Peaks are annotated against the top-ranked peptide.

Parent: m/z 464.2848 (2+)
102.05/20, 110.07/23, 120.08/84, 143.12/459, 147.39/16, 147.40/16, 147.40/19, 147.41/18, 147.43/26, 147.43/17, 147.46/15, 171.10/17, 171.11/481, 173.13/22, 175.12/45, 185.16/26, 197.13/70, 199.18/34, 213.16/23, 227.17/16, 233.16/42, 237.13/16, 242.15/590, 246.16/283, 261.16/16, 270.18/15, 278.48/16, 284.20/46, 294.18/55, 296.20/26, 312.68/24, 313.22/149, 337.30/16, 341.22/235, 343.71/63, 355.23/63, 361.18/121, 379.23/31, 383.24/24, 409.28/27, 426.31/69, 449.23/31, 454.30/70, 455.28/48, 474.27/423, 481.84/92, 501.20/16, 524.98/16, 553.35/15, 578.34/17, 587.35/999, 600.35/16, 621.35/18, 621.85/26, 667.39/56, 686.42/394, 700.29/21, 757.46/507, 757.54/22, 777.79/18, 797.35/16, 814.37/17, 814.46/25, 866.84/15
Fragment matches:
y1: 175.12
y2: 246.16
y3: 361.18
y4: 474.27
y5: 587.35
y5^2: 294.18
y6: 686.42
y6^2: 343.71
y7: 757.46
y7^2: 379.23
b2: 171.11
b3: 242.15
b4: 341.22
b5: 454.30
a2: 143.12
a4: 313.22
a5: 426.31
precursor-18^2: 455.28
int(VL-28): 185.16
int(LI-28): 199.18
int(VL): 213.16
int(LI): 227.17
int(LAV): 284.20
Top candidate: GLAVLIDAR - 99%
Modified residues: none
Molecular formula: C41H74N12O12
Error: +0.1 ppm
Share of listed intensity explained: 83%
Bond coverage: 7 of 8

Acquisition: The sample: run type: standard. Fragment ions were generated by HCD. Source: synthetic peptides.